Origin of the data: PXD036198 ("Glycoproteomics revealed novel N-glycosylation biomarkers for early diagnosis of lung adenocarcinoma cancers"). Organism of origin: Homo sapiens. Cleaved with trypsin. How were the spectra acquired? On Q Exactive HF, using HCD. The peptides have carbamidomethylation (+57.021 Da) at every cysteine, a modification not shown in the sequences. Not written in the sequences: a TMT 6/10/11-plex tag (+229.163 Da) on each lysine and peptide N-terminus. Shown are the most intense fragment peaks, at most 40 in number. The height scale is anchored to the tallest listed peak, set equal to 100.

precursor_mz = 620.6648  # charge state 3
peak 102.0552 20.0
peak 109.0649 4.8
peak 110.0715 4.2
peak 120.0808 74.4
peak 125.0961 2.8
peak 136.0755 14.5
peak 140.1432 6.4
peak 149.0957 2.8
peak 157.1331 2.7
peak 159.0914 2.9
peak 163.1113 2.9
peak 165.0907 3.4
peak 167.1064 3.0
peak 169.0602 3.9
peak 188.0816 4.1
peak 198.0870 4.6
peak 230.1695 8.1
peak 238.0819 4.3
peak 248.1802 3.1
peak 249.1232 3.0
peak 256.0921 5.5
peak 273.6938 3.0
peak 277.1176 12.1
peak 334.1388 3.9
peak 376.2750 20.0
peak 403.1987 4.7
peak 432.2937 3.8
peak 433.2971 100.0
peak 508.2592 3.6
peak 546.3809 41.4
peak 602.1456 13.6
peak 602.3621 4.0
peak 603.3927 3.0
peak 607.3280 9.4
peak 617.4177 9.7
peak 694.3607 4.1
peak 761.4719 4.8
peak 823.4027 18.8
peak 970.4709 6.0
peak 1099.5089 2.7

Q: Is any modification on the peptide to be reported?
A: Yes, modified as follows: deamidation on Q5.

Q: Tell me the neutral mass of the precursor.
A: Neutral mass = 3 × (m/z − 1.00728) = 1858.973 Da.

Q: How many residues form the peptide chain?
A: Peptide length = 13 residues.

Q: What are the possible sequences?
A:
1. DYVSQ(deam)FEGSALGK, 99%

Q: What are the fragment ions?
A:
- 102.06: immonium E
- 120.08: immonium F
- 136.08: immonium Y
- 230.17: intact tag
- 249.12: internal Q(deam)F-CO
- 273.69: y3++
- 277.12: internal Q(deam)F
- 334.14: internal FEG
- 376.28: y1
- 433.30: y2
- 508.26: b2
- 546.38: y3
- 607.33: b3
- 617.42: y4
- 694.36: b4
- 761.47: y6
- 823.40: b5
- 970.47: b6
- 1099.51: b7

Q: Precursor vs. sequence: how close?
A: The error is +0.4 ppm relative to the theoretical m/z of 620.6646.

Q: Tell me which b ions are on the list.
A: b2, b3, b4, b5, b6 and b7.

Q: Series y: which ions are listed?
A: y1, y2, y3, y4 and y6.

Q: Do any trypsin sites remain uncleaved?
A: Missed sites: 0.